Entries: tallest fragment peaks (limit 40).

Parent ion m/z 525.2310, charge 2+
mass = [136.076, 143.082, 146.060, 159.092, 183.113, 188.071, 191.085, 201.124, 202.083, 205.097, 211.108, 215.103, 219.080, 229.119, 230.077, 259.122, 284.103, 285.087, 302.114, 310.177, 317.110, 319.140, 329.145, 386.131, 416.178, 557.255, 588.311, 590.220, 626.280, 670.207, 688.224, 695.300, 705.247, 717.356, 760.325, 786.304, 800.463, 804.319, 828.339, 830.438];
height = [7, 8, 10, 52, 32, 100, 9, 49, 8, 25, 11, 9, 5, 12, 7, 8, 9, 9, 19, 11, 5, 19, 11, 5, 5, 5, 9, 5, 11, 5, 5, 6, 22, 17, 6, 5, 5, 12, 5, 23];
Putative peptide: EVVDNSSNW
Estimated confidence: 0.99
Alternatives: -
Chemical formula: C44H64N12O18
Calculated mass: 1048.4462 Da
Share of listed intensity explained: 52%
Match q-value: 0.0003
Protein's organism: Homo sapiens
Neutral mass: 1048.447 Da
Fragment matches:
| m/z | ion |
|---|---|
| 159.092 | immonium W |
| 201.124 | a2 |
| 202.083 | internal-NS |
| 205.097 | y1 |
| 211.108 | b2-18 |
| 215.103 | internal-VD |
| 229.119 | b2 |
| 230.077 | internal-DN |
| 302.114 | y2-17 |
| 310.177 | b3-18 |
| 317.110 | internal-DNS |
| 319.140 | y2 |
| 329.145 | internal-VDN |
| 416.178 | internal-VDNS |
| 557.255 | b5 |
| 590.220 | y5-17 |
| 626.280 | b6-18 |
| 705.247 | y6-17 |
| 804.319 | y7-17 |
| 828.339 | b8-17 |

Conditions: The sample analysed here came from Homo sapiens. Conditions of this sample: material: primary tumor tissue (large intestine); clinical group: colorectal adenocarcinoma; extract: HLA class I peptides (W6/32 immunoprecipitation). No protease was used to prepare these peptides. Instrument used: Orbitrap Ascend.